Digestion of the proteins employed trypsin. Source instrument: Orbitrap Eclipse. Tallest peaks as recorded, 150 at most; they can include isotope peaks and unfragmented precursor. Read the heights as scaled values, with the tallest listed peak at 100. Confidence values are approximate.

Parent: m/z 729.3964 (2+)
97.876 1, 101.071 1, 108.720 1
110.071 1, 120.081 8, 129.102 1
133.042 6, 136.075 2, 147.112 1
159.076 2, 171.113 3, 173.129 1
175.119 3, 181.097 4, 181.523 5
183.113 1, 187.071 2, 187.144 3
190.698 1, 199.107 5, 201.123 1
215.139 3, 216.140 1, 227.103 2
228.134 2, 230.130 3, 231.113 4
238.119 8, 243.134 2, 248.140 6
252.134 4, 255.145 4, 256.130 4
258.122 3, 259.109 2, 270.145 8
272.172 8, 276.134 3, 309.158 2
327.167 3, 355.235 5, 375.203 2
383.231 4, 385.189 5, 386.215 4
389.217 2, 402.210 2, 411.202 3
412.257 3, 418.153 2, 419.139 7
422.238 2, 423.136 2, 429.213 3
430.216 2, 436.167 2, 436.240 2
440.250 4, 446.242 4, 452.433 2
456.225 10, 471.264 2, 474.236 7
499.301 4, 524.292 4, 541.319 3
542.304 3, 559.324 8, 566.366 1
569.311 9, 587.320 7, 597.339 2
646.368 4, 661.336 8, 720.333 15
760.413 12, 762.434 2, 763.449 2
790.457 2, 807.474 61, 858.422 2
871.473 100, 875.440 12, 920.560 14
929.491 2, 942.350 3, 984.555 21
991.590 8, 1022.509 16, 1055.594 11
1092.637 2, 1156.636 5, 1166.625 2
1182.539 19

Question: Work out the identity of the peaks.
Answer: immonium F at 120.081, y1 at 175.119, internal GPT-H2O at 238.119, internal PTA-H2O at 252.134, internal GPT at 256.130, internal PTA at 270.145, internal GPTA at 327.167, internal PTAL at 383.231, b4-H2O at 385.189, y7++ at 436.240, a5 at 446.242, b5-H2O at 456.225, internal LPM(ox)L at 471.264, b5 at 474.236, a6 at 559.324, b6-H2O at 569.311, b6 at 587.320, y5-CH4SO at 597.339, y5 at 661.336, y7-CH4SO at 807.474, y7 at 871.473, y8-CH4SO at 920.560, y8 at 984.555, y9-CH4SO at 991.590, y9 at 1055.594, y10-CH4SO at 1092.637, y10 at 1156.636

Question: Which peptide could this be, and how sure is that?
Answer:
- FGPTALPLPM(ox)LER | 0.99
Looks chimeric with: QFC(cam)FDNFLNPR, 2+, precursor 729.33. Ions: y2 at 272.172, b2 at 276.134, y3 at 386.215, b3 at 436.167, y4 at 499.301, y5 at 646.368, y6 at 760.413, y7 at 875.440, y8 at 1022.509, y9 at 1182.539